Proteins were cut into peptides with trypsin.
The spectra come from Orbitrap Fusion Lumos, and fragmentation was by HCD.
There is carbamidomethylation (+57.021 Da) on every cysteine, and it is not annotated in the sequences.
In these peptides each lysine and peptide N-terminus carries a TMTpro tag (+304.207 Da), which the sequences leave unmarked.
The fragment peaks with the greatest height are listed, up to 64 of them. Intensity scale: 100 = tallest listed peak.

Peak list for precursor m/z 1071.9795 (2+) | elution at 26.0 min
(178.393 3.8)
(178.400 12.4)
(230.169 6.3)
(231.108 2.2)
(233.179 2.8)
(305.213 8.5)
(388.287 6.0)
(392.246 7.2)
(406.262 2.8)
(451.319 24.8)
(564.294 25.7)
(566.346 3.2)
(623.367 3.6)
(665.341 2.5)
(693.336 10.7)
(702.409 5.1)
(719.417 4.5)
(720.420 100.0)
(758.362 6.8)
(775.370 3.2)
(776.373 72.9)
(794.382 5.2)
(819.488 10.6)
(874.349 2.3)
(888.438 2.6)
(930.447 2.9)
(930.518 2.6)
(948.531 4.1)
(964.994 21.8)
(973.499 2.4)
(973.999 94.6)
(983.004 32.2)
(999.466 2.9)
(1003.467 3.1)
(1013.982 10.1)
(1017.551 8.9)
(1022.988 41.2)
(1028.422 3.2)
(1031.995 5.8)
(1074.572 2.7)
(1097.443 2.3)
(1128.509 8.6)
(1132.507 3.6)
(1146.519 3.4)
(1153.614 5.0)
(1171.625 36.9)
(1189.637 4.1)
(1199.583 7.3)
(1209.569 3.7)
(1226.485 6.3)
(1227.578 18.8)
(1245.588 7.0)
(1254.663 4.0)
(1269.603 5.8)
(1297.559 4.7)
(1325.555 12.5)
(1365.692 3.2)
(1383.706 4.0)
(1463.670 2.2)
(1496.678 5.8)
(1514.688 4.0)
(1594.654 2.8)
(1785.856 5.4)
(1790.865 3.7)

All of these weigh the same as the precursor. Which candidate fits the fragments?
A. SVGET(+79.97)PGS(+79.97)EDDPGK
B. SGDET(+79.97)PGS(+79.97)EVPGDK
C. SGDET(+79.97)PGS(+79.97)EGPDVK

B, SGDET(+79.97)PGS(+79.97)EVPGDK.

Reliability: secure, 99%
Explained peaks: y1 (451.319), y2 (566.346), y3 (623.367), y4 (720.420), y5 (819.488), y6 (948.531), y9 (1269.603), b1 (392.246), b3 (564.294), b4 (693.336), b5 (874.349), b7 (1028.422), y4-H2O (702.409), y6-H2O (930.518), y7-H3PO4 (1017.551), y8-H3PO4 (1074.572), y9-H3PO4 (1171.625), b5-H3PO4 (776.373), b7-H3PO4 (930.447), b8-H3PO4 (1097.443), b9-H3PO4 (1226.485), b10-H3PO4 (1325.555), b13-H3PO4 (1594.654), a4 (665.341), parent-H3PO4^2+ (1022.988), intact tag (305.213)